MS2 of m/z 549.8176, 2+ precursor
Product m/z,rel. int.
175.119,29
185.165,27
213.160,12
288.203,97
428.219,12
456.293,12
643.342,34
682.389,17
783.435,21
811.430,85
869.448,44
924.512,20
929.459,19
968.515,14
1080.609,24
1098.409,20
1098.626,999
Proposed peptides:
* IVSRPEELR, very high, 99%
Modified residues: none
Chemical formula: C47H83N15O15
Theoretical neutral mass: 1097.6193 Da
Cleavages seen: 5 of 8
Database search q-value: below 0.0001
Protein match: T-complex protein 1 subunit gamma (Cct3, P80318)
Taxon: Mus musculus
Measured neutral mass: 1097.621 Da
Identified fragments: y_1 = 175.119 | a_2 = 185.165 | b_2 = 213.160 | y_2 = 288.203 | b_4 = 456.293 | y_5 = 643.342 | b_6 = 682.389 | a_7 = 783.435 | b_7 = 811.430 | y_7-NH3 = 869.448 | b_8 = 924.512 | y_8-NH3 = 968.515 | precursor = 1098.626

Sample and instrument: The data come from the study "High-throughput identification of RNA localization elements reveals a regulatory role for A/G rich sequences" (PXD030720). Species: Mus musculus. Conditions of this sample: material: RNA pull-down eluate from differentiated neuronal cell lysate; extract: desthiobiotinylated RNA affinity purification. The enzyme used for digestion was trypsin. MS/MS acquired on Q Exactive HF. Peaks come from MaxQuant's processed lists, in which most multiply charged fragments are given as 1+.